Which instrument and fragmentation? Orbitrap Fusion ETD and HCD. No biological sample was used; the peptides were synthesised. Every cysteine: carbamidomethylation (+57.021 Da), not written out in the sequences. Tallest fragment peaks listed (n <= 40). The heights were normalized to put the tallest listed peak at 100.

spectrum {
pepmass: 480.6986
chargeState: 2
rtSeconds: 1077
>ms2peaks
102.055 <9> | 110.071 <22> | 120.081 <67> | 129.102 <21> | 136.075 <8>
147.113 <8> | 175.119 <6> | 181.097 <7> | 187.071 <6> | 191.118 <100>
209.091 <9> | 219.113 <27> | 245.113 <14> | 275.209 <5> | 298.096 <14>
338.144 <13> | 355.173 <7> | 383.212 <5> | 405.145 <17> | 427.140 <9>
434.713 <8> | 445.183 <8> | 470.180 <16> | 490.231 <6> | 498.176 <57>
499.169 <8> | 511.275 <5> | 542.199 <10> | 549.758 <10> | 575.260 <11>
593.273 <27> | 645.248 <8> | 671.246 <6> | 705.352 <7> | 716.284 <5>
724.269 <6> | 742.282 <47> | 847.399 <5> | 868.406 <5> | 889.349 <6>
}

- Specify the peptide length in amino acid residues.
  8 residues long.

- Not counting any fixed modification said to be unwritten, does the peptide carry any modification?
  Nope.

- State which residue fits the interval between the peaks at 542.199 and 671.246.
  The match is glutamate (E): gap 129.047, residue mass 129.043.

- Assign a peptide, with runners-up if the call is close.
  AFAEHCPE
Match probability: 99%

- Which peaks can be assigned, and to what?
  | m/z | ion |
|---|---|
| 102.055 | immonium E |
| 110.071 | immonium H |
| 120.081 | immonium F |
| 191.118 | a2 |
| 219.113 | b2 |
| 245.113 | y2 |
| 298.096 | int. HC |
| 338.144 | int. AEH |
| 405.145 | y3 |
| 427.140 | int. EHC |
| 445.183 | y7++ |
| 498.176 | int. AEHC |
| 542.199 | y4 |
| 671.246 | y5 |
| 716.284 | b6 |
| 724.269 | y6-H2O |
| 742.282 | y6 |
| 889.349 | y7 |